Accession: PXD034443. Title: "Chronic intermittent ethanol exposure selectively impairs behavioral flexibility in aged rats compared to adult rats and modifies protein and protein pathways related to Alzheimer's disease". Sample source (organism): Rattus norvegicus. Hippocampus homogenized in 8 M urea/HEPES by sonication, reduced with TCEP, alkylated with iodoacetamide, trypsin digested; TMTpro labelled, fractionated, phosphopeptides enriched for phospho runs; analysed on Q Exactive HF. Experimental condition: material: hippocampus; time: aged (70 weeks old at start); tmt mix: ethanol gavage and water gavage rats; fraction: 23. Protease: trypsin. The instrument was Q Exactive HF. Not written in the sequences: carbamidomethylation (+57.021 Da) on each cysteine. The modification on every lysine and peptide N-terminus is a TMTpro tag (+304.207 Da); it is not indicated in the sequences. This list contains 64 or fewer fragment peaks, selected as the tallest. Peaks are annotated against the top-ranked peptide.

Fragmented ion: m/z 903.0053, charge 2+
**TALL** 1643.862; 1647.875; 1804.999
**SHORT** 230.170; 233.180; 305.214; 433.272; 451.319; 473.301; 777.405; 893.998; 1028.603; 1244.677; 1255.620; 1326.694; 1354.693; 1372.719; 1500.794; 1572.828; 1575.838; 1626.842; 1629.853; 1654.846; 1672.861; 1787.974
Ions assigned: no ion series assigned
Leading candidate: unidentified